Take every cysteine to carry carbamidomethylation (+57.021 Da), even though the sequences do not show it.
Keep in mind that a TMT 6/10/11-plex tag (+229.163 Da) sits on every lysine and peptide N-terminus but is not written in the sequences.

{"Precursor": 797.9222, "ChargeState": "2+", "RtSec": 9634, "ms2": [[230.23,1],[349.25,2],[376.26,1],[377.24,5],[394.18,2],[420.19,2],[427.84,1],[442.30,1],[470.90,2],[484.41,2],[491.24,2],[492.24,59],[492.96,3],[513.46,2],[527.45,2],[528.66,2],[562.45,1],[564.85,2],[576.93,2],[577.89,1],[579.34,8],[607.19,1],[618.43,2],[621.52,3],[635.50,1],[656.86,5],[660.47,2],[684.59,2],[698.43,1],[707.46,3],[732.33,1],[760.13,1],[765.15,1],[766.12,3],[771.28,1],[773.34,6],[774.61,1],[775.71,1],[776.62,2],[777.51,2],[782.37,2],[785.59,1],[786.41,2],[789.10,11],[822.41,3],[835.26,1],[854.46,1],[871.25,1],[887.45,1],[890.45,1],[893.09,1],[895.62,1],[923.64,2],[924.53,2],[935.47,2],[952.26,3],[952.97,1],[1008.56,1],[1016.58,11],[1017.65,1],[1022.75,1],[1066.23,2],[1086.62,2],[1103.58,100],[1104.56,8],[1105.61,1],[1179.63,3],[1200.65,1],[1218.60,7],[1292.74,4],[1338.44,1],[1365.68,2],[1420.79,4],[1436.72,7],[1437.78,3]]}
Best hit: FDPAINEYIQR
Estimated confidence: very high
Mods: only the fixed ones
Formula: C70[13C]4H112N17[15N]O21
Precursor error: -3.5 ppm
Protein's organism: Rattus norvegicus
Precursor neutral mass: 1593.830 Da
Cleavage: one end was not made by the enzyme
Order not shown by the fragments: P3-I5, N6-E7
Matched peaks:
m/z 1103.58: y9
m/z 492.24: b2
m/z 1016.58: b7
m/z 789.10: precursor-H2O++
m/z 1104.56: y9 13C
m/z 579.34: y4
m/z 1218.60: y10
m/z 773.34: b5
m/z 377.24: b1
m/z 1420.79: b10
m/z 1292.74: b9
m/z 1179.63: b8
m/z 822.41: y6
m/z 349.25: a1
m/z 1017.65: b7 13C

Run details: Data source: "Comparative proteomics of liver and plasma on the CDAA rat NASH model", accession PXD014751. Sample: Rattus norvegicus. Enzyme: trypsin. Instrument: Orbitrap Fusion Lumos; fragmentation: CID. Fragment tolerance: 0.5 m/z.